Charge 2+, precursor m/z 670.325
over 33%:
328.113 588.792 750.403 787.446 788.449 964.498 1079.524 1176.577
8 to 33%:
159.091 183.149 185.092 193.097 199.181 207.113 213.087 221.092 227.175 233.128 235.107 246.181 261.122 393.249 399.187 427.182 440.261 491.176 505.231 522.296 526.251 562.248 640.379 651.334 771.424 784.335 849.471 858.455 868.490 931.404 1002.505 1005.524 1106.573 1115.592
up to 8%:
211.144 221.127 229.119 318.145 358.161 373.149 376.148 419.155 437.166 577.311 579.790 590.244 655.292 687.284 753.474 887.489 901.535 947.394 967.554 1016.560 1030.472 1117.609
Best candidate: YPDDVVEEFVK - 0.99
Formula: C62H90N12O21 | Cleavages seen: 9 of 10 | From protein: Oxaloacetate decarboxylase alpha chain (oadA, O67544) | Observed mass: 1338.635 Da | Cleavage: one end was not made by the enzyme
Peak annotations: [(246.18, "y2"), (393.25, "y3"), (522.30, "y4"), (651.33, "y5"), (750.40, "y6"), (849.47, "y7"), (964.50, "y8"), (1079.52, "y9"), (1176.58, "y10"), (588.79, "y10^2"), (261.12, "b2"), (376.15, "b3"), (491.18, "b4"), (590.24, "b5"), (947.39, "b8"), (579.79, "y10-H2O^2"), (233.13, "a2"), (562.25, "a5"), (185.09, "internal-PD-CO"), (213.09, "internal-PD"), (229.12, "internal-VE"), (328.11, "internal-PDD"), (358.16, "internal-VEE"), (427.18, "internal-PDDV"), (505.23, "internal-VEEF"), (526.25, "internal-PDDVV"), (655.29, "internal-PDDVVE")]

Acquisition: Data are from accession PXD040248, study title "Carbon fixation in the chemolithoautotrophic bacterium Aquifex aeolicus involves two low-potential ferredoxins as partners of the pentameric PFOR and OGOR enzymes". The sample was obtained from Aquifex aeolicus. Sample details: strain: VF5; material: cells; medium: SME mineral medium with thiosulfate under H2/CO2; time: late exponential phase; extract: total protein extract (5% SDS), S-Trap digestion. The sample was digested using trypsin. Mass spectrometer: Q Exactive. Fragmentation method: HCD.